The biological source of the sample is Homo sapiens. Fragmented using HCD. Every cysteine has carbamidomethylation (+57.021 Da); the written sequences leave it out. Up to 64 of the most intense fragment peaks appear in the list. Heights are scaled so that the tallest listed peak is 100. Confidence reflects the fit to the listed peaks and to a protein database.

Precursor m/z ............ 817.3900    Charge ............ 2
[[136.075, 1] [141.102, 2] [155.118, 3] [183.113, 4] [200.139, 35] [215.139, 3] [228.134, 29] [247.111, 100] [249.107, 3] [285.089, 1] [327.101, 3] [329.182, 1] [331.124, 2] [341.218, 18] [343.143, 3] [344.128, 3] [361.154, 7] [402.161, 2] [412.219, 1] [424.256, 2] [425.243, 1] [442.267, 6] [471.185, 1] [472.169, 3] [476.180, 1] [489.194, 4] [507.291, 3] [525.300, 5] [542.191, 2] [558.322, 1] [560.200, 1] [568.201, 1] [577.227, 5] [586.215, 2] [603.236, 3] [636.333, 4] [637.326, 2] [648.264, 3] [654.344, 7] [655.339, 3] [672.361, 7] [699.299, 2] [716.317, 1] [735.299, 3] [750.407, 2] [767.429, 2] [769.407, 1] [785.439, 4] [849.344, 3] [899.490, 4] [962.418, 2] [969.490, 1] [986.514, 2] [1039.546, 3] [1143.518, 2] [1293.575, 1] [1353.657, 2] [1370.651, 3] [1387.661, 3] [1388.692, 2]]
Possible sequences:
- NIITTELNSATDNPM - 0.99
PTMs: none | Formula: C67H112N18O27S | Theoretical neutral mass: 1632.7665 Da | Intensity explained: 82% | Bonds covered: 11 of 14 | Protein: Histidine ammonia-lyase (HAL, P42357) | Protein positions: 416-430 | Species: Homo sapiens
Assigned peaks: 247.111 -> y2; 200.139 -> a2; 228.134 -> b2; 341.218 -> b3; 361.154 -> y3; 654.344 -> b6-H2O; 672.361 -> b6; 442.267 -> b4; 577.227 -> y5; 525.300 -> b5-H2O; 785.439 -> b7; 899.490 -> b8; 648.264 -> y6; 735.299 -> y7; 344.128 -> y3-NH3; 1387.661 -> b13; 849.344 -> y8; 1370.651 -> b13-NH3; 1039.546 -> b10-H2O; 343.143 -> y3-H2O; 215.139 -> int. IT; 986.514 -> b9; 767.429 -> b7-H2O; 331.124 -> int. TDN; 402.161 -> int. ATDN; 962.418 -> y9; 424.256 -> b4-H2O; 560.200 -> y5-NH3; 1293.575 -> y12; 969.490 -> b9-NH3; 476.180 -> y4; 425.243 -> b4-NH3